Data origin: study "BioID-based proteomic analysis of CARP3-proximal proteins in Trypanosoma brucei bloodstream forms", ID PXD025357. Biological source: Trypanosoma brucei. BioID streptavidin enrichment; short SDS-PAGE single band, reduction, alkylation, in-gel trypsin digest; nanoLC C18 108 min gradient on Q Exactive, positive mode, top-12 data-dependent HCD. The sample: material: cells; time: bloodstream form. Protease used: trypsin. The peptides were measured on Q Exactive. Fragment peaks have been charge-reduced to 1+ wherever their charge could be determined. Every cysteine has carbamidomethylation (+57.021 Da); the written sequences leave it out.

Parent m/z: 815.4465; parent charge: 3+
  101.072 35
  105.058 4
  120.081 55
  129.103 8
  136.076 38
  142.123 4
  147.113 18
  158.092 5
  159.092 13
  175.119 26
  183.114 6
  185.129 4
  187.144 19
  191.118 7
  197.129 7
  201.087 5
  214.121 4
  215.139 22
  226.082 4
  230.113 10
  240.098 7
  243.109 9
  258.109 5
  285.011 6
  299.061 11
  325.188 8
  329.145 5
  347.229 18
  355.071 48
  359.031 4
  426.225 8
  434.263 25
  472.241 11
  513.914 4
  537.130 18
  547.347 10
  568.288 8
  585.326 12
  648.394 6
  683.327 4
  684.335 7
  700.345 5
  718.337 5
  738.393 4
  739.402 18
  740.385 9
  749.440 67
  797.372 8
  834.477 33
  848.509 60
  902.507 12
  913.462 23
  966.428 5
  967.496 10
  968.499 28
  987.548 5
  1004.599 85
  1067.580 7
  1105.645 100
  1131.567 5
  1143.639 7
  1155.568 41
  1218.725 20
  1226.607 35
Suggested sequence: ITQELDNVNQALTGVVTTLSSLK 99%
Mods: none
Calculated mass: 2443.3170 Da
Protein's organism: Trypanosoma brucei
Order not shown by the fragments: I1-T2, Q3-E4, N7-V8, N9-Q10, G14-V15, S21-L22
Explained peaks: {"y1": 147.113, "y3": 347.229, "y4": 434.263, "y5": 547.347, "y6": 648.394, "y7": 749.440, "y8": 848.509, "y10": 1004.599, "y11": 1105.645, "y12": 1218.725, "b2": 215.139, "b4": 472.241, "b5": 585.326, "b6": 700.345, "b8": 913.462, "b10": 1155.568, "b11": 1226.607, "y1-H2O": 129.103, "b2-H2O": 197.129, "b3-H2O": 325.188, "b6-NH3": 683.327, "b7-NH3": 797.372, "a2": 187.144, "int(AL)": 185.129, "int(NV)": 214.121, "int(TQ)": 230.113, "int(QE-H2O)": 240.098, "int(NQ)": 243.109, "int(QE)": 258.109, "int(DNV)": 329.145, "Q immonium": 101.072}